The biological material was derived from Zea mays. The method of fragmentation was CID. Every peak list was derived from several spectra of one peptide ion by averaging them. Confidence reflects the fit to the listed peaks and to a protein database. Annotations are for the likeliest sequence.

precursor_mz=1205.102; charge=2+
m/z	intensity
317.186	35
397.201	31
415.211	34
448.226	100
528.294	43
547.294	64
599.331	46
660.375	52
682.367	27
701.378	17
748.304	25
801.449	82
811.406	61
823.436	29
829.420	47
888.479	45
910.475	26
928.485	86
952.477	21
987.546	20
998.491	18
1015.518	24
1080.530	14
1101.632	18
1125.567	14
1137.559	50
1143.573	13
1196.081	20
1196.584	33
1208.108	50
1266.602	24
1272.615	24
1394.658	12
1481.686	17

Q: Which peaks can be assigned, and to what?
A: 317.186 y3, 397.201 b4-H2O, 415.211 b4, 448.226 y4, 528.294 b5, 547.294 y5, 599.331 b6, 660.375 y6, 682.367 b7-H2O, 811.406 b8-H2O, 823.436 y7, 829.420 b8, 910.475 b9-H2O, 928.485 b9, 952.477 y8, 1015.518 b10, 1080.530 y9, 1125.567 b11-H2O, 1137.559 y10, 1143.573 b11, 1196.081 precursor-H2O++, 1196.584 precursor-NH3++, 1266.602 y11, 1272.615 b12, 1394.658 y12, 1481.686 y13

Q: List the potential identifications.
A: DLSVIATEVSQEGQEYLVMAAR (prob. 99%)

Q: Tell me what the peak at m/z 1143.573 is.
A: The peak at m/z 1143.573 comes from b11, that is, the first 11 residues (DLSVIATEVSQ), charge 1+.

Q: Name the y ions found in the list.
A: y3, y4, y5, y6, y7, y8, y9, y10, y11, y12 and y13.

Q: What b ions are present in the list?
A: b4, b5, b6, b8, b9, b10, b11 and b12.